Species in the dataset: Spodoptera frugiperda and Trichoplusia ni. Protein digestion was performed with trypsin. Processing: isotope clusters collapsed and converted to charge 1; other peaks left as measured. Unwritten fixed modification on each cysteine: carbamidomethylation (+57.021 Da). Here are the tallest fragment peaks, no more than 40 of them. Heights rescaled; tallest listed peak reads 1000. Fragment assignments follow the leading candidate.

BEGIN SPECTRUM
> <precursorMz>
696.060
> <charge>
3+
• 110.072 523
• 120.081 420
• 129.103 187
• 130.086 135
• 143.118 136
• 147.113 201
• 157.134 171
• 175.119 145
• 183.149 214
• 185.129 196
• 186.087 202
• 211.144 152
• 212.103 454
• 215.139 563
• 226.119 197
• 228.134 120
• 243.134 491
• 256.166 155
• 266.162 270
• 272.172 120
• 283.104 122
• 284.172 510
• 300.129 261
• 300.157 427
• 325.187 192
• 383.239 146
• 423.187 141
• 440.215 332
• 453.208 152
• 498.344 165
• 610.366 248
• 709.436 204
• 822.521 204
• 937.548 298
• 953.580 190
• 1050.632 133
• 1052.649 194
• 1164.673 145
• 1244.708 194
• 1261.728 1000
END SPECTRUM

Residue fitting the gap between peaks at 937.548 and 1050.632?
It works out to 113.084, which fits leucine or isoleucine (L/I) (residue mass 113.084).

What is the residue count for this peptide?
The peptide is 19 residues long.

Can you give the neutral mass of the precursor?
2085.158 Da = 3 × (m/z − 1.00728).

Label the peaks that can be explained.
y(1) +K at 147.11, y(2) +H at 284.17, y(3) +V at 383.24, y(5) +NL at 610.37, y(6) +V at 709.44, y(7) +L at 822.52, y(8) +D at 937.55, y(9) +L at 1050.63, y(10) +N at 1164.67, y(11) +P at 1261.73, b(2) +IE at 243.13, b(3) +G at 300.16, y(1)-H2O at 129.10, y(1)-NH3 at 130.09, y(2)-H2O at 266.16, y(11)-NH3 at 1244.71, a(2) at 215.14, internal LP-CO at 183.15, internal GQ at 186.09, internal LP at 211.14, internal PN at 212.10, internal LN at 228.13, internal NGQ at 300.13, internal LPN at 325.19, internal PNLD at 440.22, immonium H at 110.07

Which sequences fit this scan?
1. IEGLNGQLPNLDLVNLVHK	very strong

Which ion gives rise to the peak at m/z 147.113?
The ion y(1) gives the peak at m/z 147.113; it corresponds to the last residue (K), charge 1+.

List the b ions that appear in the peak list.
b2 and b3.

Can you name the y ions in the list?
y1, y2, y3, y5, y6, y7, y8, y9, y10 and y11.